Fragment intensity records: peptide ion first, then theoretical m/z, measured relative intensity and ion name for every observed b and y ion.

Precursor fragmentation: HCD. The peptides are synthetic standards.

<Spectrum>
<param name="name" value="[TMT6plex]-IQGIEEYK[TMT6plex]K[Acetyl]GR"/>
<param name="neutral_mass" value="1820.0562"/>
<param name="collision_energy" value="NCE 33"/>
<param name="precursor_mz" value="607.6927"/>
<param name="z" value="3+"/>
<mz>175.119 232.140 343.254 380.256 402.246 461.787 471.313 526.309 528.334 590.830 641.418 647.372 675.883 710.416 739.912 759.504 770.461 795.469 823.980 899.504 922.567 1051.610 1062.567 1180.652 1350.758</mz>
<intensity>36 15 67 8 12 100 28 71 38 11 24 6 24 30 41 3 23 15 29 18 2 2 2 3 2</intensity>
<ion>"y1" "y2" "b1" "y4^2" "y3" "y5^2" "b2" "y6^2" "b3" "y7^2" "b4" "y8^2" "y9^2" "b8^2" "y10^2" "y4" "b5" "b9^2" "b10^2" "b6" "y5" "y6" "b7" "y7" "y9"</ion>
</Spectrum>

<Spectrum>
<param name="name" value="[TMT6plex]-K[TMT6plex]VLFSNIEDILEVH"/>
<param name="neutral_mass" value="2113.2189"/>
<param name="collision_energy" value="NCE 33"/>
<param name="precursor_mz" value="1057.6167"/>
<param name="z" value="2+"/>
<mz>156.077 255.145 384.188 497.272 587.428 610.356 630.908 695.429 752.942 799.581 809.484 866.026 930.548 946.649 980.082 1504.878 1860.088</mz>
<intensity>46 25 8 7 7 8 15 13 100 4 61 32 66 6 17 14 6</intensity>
<ion>"y1" "y2" "y3" "y4" "b1" "y5" "b7^2" "b8^2" "b9^2" "b3" "b10^2" "b11^2" "b12^2" "b4" "b13^2" "b9" "b12"</ion>
</Spectrum>

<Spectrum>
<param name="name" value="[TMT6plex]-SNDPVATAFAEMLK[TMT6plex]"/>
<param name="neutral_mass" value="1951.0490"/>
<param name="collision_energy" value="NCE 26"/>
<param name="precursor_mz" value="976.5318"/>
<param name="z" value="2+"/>
<mz>317.202 376.276 431.245 489.360 546.272 620.400 742.393 749.443 813.430 820.480 914.478 985.515 1038.586 1132.584 1139.633 1203.621 1210.670 1406.792 1463.704 1576.788</mz>
<intensity>2 15 2 5 100 6 7 3 5 6 4 5 5 4 6 2 6 70 3 5</intensity>
<ion>"b1" "y1" "b2" "y2" "b3" "y3" "b5" "y4" "b6" "y5" "b7" "b8" "y7" "b9" "y8" "b10" "y9" "y11" "b12" "b13"</ion>
</Spectrum>

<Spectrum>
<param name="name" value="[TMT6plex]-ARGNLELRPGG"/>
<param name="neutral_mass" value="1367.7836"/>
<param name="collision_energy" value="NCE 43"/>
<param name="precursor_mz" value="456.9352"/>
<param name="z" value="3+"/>
<mz>229.158 230.114 257.669 301.207 314.690 371.232 386.215 435.753 492.295 499.299 514.330 628.341 741.425 855.468 870.500 912.490 983.584</mz>
<intensity>14 100 3 23 16 22 18 96 19 75 4 36 10 4 13 11 3</intensity>
<ion>"b2^2" "y3" "b3^2" "b1" "b4^2" "b5^2" "y4" "b6^2" "b7^2" "y5" "b3" "y6" "y7" "y8" "b6" "y9" "b7"</ion>
</Spectrum>

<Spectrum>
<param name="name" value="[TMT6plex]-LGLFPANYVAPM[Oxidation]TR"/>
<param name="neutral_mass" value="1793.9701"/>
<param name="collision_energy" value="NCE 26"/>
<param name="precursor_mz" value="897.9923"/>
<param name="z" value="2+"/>
<mz>175.119 276.167 343.254 400.276 513.360 520.255 568.282 591.292 641.816 660.428 690.360 757.481 828.518 942.561 967.467 1038.504 1105.624 1135.556 1204.693 1275.730 1282.625 1395.709 1452.730 1620.866</mz>
<intensity>10 3 45 17 60 16 3 10 3 100 4 2 4 5 3 2 4 39 8 16 13 2 10 1</intensity>
<ion>"y1" "y2" "b1" "b2" "b3" "y4" "y10^2" "y5" "y11^2" "b4" "y6" "b5" "b6" "b7" "y8" "y9" "b8" "y10" "b9" "b10" "y11" "y12" "y13" "b13"</ion>
</Spectrum>